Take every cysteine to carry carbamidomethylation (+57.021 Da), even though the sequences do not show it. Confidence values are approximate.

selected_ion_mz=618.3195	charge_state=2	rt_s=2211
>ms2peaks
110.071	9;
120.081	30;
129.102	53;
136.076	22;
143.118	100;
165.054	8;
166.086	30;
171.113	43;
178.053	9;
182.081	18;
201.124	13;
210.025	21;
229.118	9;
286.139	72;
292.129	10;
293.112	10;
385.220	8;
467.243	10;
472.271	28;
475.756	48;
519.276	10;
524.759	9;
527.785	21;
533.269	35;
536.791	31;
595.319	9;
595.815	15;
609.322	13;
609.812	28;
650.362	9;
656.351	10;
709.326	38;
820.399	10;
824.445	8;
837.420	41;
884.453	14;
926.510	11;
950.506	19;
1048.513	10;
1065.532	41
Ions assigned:
182.081  y1
709.326  y6
837.420  y7
950.506  y8
475.756  y8++
1065.532  y9
533.269  y9++
171.113  b2
286.139  b3
926.510  b9
527.785  b10++
292.129  y2-H2O
293.112  y2-NH3
820.399  y7-NH3
467.243  y8-NH3++
1048.513  y9-NH3
524.759  y9-NH3++
519.276  b10-NH3++
143.118  a2
609.322  precursor-H2O++
609.812  precursor-NH3++
201.124  internal LD-CO
229.118  internal LD
136.076  immonium Y
Ranked matches: {"GLDLKREGGQY": "secure, 99%"}
Mods: none
Chemical formula: C53H86N16O18
Theoretical neutral mass: 1234.6306 Da
Error: -5.0 ppm
Matched intensity: 68%
Cleavages seen: 6 of 10
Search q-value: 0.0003
From protein: Ryanodine receptor 2 (RYR2, Q92736)
Location: 4381-4391
Observed mass: 1234.624 Da
Order taken from the database: G1-L2, R6-G9

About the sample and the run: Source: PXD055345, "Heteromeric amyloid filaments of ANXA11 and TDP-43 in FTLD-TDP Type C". Sample: Homo sapiens. Conditions of this sample: material: prefrontal cortex, sarkosyl-insoluble filament extract; clinical group: FTLD-TDP type C; extract: sarkosyl-insoluble, chymotrypsin digest; fraction: 2. Digestion protease: chymotrypsin. Fragmentation was carried out by HCD, with Q Exactive Plus as the instrument.